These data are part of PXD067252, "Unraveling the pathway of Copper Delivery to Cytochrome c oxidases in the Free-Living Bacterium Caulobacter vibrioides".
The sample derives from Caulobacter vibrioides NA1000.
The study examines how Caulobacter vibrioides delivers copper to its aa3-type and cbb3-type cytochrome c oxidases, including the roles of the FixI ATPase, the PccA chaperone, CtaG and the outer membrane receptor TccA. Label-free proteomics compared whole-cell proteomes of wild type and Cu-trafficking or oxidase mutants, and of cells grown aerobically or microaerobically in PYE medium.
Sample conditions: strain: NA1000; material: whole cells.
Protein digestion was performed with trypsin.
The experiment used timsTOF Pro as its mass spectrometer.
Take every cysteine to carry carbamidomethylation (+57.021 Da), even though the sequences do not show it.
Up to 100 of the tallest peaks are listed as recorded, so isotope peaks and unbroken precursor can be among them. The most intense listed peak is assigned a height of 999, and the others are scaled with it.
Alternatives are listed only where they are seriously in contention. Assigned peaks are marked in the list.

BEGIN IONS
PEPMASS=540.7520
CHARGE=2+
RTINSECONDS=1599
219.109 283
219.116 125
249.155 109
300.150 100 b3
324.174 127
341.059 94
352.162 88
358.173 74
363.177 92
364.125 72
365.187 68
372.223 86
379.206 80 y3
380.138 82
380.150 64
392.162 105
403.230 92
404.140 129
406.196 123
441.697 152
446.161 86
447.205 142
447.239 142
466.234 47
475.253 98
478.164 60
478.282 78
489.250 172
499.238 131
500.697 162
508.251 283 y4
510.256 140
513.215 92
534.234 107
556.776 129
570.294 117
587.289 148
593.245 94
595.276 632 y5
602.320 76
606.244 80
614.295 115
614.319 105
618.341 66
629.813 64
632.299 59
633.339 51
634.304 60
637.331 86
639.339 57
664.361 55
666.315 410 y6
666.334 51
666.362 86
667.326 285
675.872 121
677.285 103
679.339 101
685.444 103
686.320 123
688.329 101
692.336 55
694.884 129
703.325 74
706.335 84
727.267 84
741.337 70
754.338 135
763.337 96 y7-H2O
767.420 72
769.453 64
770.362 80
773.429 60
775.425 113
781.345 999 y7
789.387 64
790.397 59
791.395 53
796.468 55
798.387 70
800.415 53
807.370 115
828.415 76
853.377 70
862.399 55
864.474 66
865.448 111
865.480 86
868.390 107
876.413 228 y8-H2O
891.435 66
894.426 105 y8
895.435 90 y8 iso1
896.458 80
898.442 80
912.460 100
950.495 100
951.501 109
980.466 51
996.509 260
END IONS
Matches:
#1 GEIDASEFGR: confident
Modifications: none; Error: +1.0 ppm; Share of listed intensity explained: 26%; Bonds covered: 6 of 9; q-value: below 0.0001; Neutral mass: 1079.489 Da; Stretches of unproven order: G1-E2, F8-R10